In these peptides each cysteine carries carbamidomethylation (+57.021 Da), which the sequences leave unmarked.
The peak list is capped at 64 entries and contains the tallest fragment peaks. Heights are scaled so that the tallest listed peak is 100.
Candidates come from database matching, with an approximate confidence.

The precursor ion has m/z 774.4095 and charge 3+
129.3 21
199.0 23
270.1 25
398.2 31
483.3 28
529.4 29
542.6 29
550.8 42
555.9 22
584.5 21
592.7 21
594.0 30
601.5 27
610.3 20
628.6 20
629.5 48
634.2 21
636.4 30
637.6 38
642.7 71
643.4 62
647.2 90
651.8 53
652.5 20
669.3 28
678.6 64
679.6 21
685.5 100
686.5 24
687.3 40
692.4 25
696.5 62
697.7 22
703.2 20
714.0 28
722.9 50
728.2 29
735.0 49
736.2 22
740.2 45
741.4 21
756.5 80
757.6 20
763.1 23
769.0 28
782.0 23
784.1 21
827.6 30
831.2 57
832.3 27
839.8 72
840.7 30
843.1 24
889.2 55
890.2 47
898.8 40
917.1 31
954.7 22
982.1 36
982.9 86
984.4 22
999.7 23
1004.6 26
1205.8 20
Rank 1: ESAAGEVQAADSPNGLKPLPTLR, probability 90%
Mods: none
Chemical formula: C99H165N29O35
Calculated mass: 2320.2023 Da
Precursor error: +1.9 ppm
Matched intensity: 21%
Bonds covered: 8 of 22
Observed mass: 2320.207 Da
Order taken from the database: E1-A4, Q8-A9, A10-D11, P13-K17, P18-R23
Peak labels: y6 at 696.5, y11 at 1205.8, y12^2 at 647.2, y14^2 at 740.2, y16^2 at 839.8, y17^2 at 889.2, y18^3 at 636.4, y19^2 at 982.1, b2-H2O at 199.0, b5-H2O at 398.2, b3-H2O or y2-H2O at 270.1

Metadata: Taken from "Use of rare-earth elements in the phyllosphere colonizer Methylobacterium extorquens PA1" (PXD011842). Species sampled: Methylorubrum extorquens PA1. Sample details: strain: PA1; material: bacterial cells. The digestion used trypsin. Instrument: Orbitrap Fusion, HCD. Fragments were measured at unit resolution, so match them within 0.5 m/z.